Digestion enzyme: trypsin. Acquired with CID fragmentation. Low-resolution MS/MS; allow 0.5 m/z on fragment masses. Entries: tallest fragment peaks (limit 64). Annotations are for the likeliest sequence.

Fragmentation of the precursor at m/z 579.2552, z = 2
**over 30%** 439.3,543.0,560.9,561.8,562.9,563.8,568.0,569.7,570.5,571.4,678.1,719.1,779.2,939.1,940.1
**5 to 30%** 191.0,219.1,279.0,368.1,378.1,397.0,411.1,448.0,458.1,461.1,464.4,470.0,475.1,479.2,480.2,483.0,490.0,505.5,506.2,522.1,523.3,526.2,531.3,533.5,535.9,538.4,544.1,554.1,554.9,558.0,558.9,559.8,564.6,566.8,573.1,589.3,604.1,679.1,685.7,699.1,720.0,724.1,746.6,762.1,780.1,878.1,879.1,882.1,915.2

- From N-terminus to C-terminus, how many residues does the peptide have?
  Residue count: 9.

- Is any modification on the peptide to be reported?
  Modifications to report: none.

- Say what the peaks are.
  191.0 a2+, 219.1 b2+, 490.0 y3+, 554.1 b5+, 604.1 y4+, 719.1 y5+, 720.0 y5+ M+1, 882.1 y6+, 939.1 y7+, 940.1 y7+ M+1

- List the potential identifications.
  FAGYDNWER (very strong)

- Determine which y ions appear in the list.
  y3, y4, y5, y6 and y7.

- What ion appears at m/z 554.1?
  For m/z 554.1, the assignment is b5+: the first 5 residues (FAGYD), charge 1+.

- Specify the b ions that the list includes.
  b2 and b5.